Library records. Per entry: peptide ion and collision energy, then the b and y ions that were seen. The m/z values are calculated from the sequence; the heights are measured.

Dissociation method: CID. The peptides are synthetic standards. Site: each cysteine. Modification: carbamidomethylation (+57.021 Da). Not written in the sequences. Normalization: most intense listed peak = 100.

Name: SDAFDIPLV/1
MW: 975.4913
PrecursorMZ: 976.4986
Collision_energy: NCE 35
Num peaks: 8
328.223 7 y(3)
441.307 3 y(4)
536.199 9 b(5)
649.283 100 b(6)
703.403 1 y(6)
746.336 5 b(7)
859.420 22 b(8)
889.467 3 y(8)

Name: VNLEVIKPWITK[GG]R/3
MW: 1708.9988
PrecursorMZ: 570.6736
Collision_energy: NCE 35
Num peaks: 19
214.119 20 b(2)
327.203 10 b(3)
417.257 1 y(2)
456.245 10 b(4)
457.764 27 y(6)++
518.305 8 y(3)
521.811 22 y(7)++
540.316 1 b(9)++
555.314 10 b(5)
578.353 17 y(8)++
627.888 100 y(9)++
631.389 4 y(4)
668.398 7 b(6)
692.409 76 y(10)++
748.951 85 y(11)++
796.493 2 b(7)
805.972 13 y(12)++
817.468 1 y(5)
914.521 12 y(6)

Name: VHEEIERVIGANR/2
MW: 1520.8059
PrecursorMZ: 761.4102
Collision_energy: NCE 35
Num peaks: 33
237.135 27 b(2)
289.162 4 y(2)
360.199 4 y(3)
366.177 23 b(3)
369.177 2 b(6)++
393.241 15 y(7)++
417.220 29 y(4)
447.227 3 b(7)++
495.220 20 b(4)
496.762 11 b(8)++
514.304 41 y(9)++
530.305 23 y(5)
553.304 3 b(9)++
578.825 100 y(10)++
581.814 5 b(10)++
608.304 19 b(5)
617.333 9 b(11)++
629.373 46 y(6)
643.347 28 y(11)++
674.354 9 b(12)++
711.876 35 y(12)++
737.346 47 b(6)
785.474 40 y(7)
893.448 25 b(7)
914.517 5 y(8)
992.516 18 b(8)
1027.601 8 y(9)
1105.600 41 b(9)
1156.643 4 y(10)
1162.621 7 b(10)
1233.659 17 b(11)
1285.686 3 y(11)
1347.702 45 b(12)

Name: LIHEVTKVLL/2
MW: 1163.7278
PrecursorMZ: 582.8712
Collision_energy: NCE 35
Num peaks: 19
245.186 10 y(2)
344.254 3 y(3)
364.234 10 b(3)
411.248 3 b(7)++
460.782 27 b(8)++
469.787 84 y(8)++
472.349 4 y(4)
493.277 9 b(4)
517.324 100 b(9)++
526.329 9 y(9)++
573.397 25 y(5)
592.345 6 b(5)
672.465 9 y(6)
693.393 6 b(6)
801.508 11 y(7)
821.488 7 b(7)
920.556 20 b(8)
938.567 4 y(8)
1033.641 5 b(9)

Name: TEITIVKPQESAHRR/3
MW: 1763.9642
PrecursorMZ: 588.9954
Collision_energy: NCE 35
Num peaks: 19
231.098 18 b(2)
313.678 6 y(5)++
344.182 4 b(3)
445.229 5 b(4)
468.279 2 y(3)
490.755 14 y(8)++
539.316 1 y(4)
554.802 13 y(9)++
558.313 3 b(5)
570.319 3 b(10)++
604.336 53 y(10)++
626.348 1 y(5)
657.382 1 b(6)
660.878 40 y(11)++
711.402 100 y(12)++
767.944 86 y(13)++
785.477 3 b(7)
795.934 8 b(14)++
832.466 3 y(14)++

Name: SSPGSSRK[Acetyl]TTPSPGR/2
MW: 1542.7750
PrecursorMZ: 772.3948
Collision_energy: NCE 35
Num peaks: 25
272.124 2 b(3)
329.193 37 y(3)
330.159 3 b(7)++
416.225 6 y(4)
443.243 11 y(8)++
465.736 1 b(9)++
503.210 3 b(6)
513.278 100 y(5)
521.294 10 y(9)++
564.810 15 y(10)++
608.326 6 y(11)++
614.326 44 y(6)
636.836 8 y(12)++
659.311 32 b(7)
685.363 92 y(13)++
715.373 43 y(7)
728.879 18 y(14)++
829.416 13 b(8)
885.479 61 y(8)
930.464 20 b(9)
1031.512 69 b(10)
1041.580 18 y(9)
1128.612 5 y(10)
1215.644 58 y(11)
1369.718 24 y(13)

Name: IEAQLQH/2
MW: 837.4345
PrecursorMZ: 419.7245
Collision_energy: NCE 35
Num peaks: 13
156.077 3 y(1)
243.134 49 b(2)
284.135 2 y(2)
298.661 1 y(5)++
314.171 6 b(3)
363.182 4 y(6)++
397.219 11 y(3)
442.230 3 b(4)
525.278 7 y(4)
555.314 3 b(5)
596.315 100 y(5)
683.372 3 b(6)
725.358 10 y(6)

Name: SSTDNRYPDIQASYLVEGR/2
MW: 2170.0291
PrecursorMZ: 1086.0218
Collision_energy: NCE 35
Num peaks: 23
573.336 1 y(5)
661.290 6 b(6)
736.399 2 y(6)
823.431 2 y(7)
824.353 5 b(7)
833.931 2 y(14)++
890.952 100 y(15)++
894.468 4 y(8)
948.466 2 y(16)++
998.990 1 y(17)++
1022.527 9 y(9)
1036.433 55 b(9)
1042.506 1 y(18)++
1135.611 68 y(10)
1149.517 2 b(10)
1250.638 2 y(11)
1277.576 2 b(11)
1347.690 18 y(12)
1348.613 10 b(12)
1435.645 2 b(13)
1510.754 9 y(13)
1939.903 5 b(17)
1996.972 1 y(17)

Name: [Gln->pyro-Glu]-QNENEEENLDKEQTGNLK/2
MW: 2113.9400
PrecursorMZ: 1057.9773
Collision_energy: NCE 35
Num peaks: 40
355.125 10 b(3)
374.240 5 y(3)
431.261 16 y(4)
469.168 13 b(4)
516.770 1 y(9)++
532.309 24 y(5)
598.210 64 b(5)
630.333 5 y(11)++
660.367 20 y(6)
663.776 1 b(11)++
694.854 12 y(12)++
727.253 19 b(6)
728.297 7 b(12)++
759.376 21 y(13)++
789.410 46 y(7)
792.326 1 b(13)++
823.897 9 y(14)++
842.850 6 b(14)++
856.296 11 b(7)
871.361 3 b(15)++
880.919 39 y(15)++
917.505 100 y(8)
928.382 2 b(16)++
945.440 5 y(16)++
970.338 4 b(8)
984.924 40 b(17)++
1032.532 69 y(9)
1083.422 57 b(9)
1145.616 36 y(10)
1198.449 3 b(10)
1259.659 63 y(11)
1388.702 32 y(12)
1455.587 25 b(12)
1517.744 18 y(13)
1583.646 18 b(13)
1646.787 1 y(14)
1684.693 4 b(14)
1741.715 1 b(15)
1855.758 13 b(16)
1968.842 5 b(17)

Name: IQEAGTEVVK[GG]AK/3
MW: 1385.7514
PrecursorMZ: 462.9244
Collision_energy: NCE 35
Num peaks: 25
147.113 5 y(1)
218.150 14 y(2)
242.150 14 b(2)
280.182 27 y(4)++
329.716 39 y(5)++
371.193 12 b(3)
394.237 45 y(6)++
442.230 55 b(4)
444.761 58 y(7)++
460.288 2 y(3)
473.272 4 y(8)++
499.251 22 b(5)
508.790 13 y(9)++
559.356 100 y(4)
573.312 86 y(10)++
585.312 76 b(10)++
600.299 8 b(6)
620.830 14 b(11)++
637.341 32 y(11)++
658.425 29 y(5)
729.341 60 b(7)
787.467 1 y(6)
828.410 31 b(8)
927.478 5 b(9)
945.536 2 y(8)

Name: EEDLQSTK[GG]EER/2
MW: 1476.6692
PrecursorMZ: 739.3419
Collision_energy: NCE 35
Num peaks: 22
259.092 2 b(2)
304.162 12 y(2)
374.119 5 b(3)
433.204 21 y(3)
487.203 14 b(4)
496.244 6 y(7)++
552.786 12 y(8)++
587.765 2 b(9)++
610.299 22 y(9)++
615.262 10 b(5)
652.286 1 b(10)++
675.342 29 y(4)
702.294 10 b(6)
776.390 24 y(5)
803.342 2 b(7)
863.422 100 y(6)
991.480 48 y(7)
1045.480 5 b(8)
1104.564 9 y(8)
1174.522 5 b(9)
1219.591 5 y(9)
1303.565 5 b(10)

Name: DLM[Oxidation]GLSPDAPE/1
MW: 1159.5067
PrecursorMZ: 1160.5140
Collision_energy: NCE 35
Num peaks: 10
528.230 28 y(5)
546.259 3 b(5)
615.262 18 y(6)
633.291 10 b(6)
728.346 1 y(7)
785.368 7 y(8)
845.371 3 b(8)
916.408 100 b(9)
932.403 4 y(9)
1013.461 2 b(10)

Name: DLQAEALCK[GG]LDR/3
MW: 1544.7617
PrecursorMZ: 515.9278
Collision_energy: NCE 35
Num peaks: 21
175.119 4 y(1)
202.119 2 y(3)++
229.118 14 b(2)
290.146 3 y(2)
323.188 5 y(4)++
357.177 8 b(3)
403.230 15 y(3)
428.214 5 b(4)
459.745 9 y(6)++
495.263 12 y(7)++
557.257 2 b(5)
559.785 16 y(8)++
572.277 2 b(9)++
595.303 100 y(9)++
628.294 2 b(6)
628.819 2 b(10)++
645.368 2 y(4)
659.333 82 y(10)++
686.332 2 b(11)++
741.378 2 b(7)
805.398 2 y(5)

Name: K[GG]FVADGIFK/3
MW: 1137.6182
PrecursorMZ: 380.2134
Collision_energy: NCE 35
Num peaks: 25
147.113 3 y(1)
195.610 4 b(2)++
204.136 2 y(3)++
232.647 7 y(4)++
245.145 57 b(3)++
280.663 21 b(4)++
290.160 15 y(5)++
294.181 20 y(2)
325.679 37 y(6)++
338.177 21 b(5)++
366.687 32 b(6)++
375.213 2 y(7)++
390.214 100 b(2)
407.265 4 y(3)
423.229 9 b(7)++
448.747 2 y(8)++
464.287 83 y(4)
489.282 32 b(3)
496.764 3 b(8)++
560.319 42 b(4)
579.314 41 y(5)
650.351 86 y(6)
675.346 2 b(5)
732.367 4 b(6)
749.419 4 y(7)